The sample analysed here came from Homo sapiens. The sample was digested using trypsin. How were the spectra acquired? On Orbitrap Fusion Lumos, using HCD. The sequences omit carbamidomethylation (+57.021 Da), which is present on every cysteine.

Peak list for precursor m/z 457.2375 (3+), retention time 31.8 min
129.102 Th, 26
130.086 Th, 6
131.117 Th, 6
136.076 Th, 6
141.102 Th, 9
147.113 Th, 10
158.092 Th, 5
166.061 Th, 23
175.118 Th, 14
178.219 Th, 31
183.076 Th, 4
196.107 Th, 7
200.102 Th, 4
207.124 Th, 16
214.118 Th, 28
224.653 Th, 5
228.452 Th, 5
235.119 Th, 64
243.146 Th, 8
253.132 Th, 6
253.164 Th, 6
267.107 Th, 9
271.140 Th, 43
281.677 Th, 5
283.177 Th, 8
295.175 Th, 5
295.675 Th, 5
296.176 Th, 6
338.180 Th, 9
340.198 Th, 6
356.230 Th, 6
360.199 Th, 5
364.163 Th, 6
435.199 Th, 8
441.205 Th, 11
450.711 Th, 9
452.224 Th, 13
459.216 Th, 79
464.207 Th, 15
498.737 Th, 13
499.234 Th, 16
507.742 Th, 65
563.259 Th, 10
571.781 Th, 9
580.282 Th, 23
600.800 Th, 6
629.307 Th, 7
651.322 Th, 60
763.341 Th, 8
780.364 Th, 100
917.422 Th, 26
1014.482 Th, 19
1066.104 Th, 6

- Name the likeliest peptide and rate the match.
  LK[GG]PHEAQNYR [99%]

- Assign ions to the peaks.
  y6: 780.364
y7++: 459.216
y8++: 507.742
int PH: 235.119
y5: 651.322
y7: 917.422
y4: 580.282
y8: 1014.482
int PH-CO: 207.124
y8-NH3++: 499.234
y1: 175.118
y3: 452.224
y8-H2O++: 498.737
y4-NH3: 563.259
int HE: 267.107
y2: 338.180
y3-NH3: 435.199
y6-NH3: 763.341
int PHE: 364.163
int K[GG]P: 340.198
immonium Y: 136.076
b2: 356.230
b4++: 295.675
y1-NH3: 158.092
b5++: 360.199
int AQ: 200.102

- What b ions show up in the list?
  b2, b4 and b5.

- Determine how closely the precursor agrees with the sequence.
  Taking 457.2372 as the calculated m/z, the error equals +0.6 ppm.